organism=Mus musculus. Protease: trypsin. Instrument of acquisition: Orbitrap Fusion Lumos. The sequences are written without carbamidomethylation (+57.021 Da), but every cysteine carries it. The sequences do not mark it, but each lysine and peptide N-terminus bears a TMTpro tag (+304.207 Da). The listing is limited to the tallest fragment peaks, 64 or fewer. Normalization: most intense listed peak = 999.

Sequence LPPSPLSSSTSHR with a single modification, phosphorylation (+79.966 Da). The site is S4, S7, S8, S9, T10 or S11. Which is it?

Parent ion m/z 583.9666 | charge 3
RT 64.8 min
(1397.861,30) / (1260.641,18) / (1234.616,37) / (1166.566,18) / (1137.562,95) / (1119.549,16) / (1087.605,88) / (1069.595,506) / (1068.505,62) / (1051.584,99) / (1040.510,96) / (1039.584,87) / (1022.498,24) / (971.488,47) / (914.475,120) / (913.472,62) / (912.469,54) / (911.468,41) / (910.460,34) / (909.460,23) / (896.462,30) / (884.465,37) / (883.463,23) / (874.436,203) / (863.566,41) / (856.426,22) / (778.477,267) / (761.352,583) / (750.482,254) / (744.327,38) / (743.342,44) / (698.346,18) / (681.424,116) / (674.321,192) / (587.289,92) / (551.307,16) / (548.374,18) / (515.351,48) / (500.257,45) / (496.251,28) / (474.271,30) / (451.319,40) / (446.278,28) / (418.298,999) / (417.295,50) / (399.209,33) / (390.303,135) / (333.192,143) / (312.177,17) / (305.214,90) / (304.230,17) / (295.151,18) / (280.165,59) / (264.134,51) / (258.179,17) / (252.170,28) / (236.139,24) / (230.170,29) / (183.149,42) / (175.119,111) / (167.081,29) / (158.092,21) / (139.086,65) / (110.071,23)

Evidence: y7 at 761.352, y8 at 874.436 and y9 at 971.488. Fits S4. Does not fit S7. Ion(s) y6 at 674.321, y7 at 761.352 and y8 at 874.436: match for S4, no match for S8. Modification at S4 explains y6 at 674.321, y7 at 761.352 and y8 at 874.436; modification at S9 does not. The modification is located at S4, i.e. LPPS(ph)PLSSSTSHR.

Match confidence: 0.99
Annotated peaks:
mz,ion
175.119,y1
312.177,y2
399.209,y3
500.257,y4
587.289,y5
674.321,y6
761.352,y7
874.436,y8
971.488,y9
418.298,b1
515.351,b2
158.092,y1-NH3
295.151,y2-NH3
743.342,y7-H2O
744.327,y7-NH3
856.426,y8-H2O
1040.510,y10-H3PO4
1137.562,y11-H3PO4
1234.616,y12-H3PO4
681.424,b4-H3PO4
778.477,b5-H3PO4
390.303,a1
551.307,parent-H3PO4^3
110.071,imm. H
305.214,cleaved tag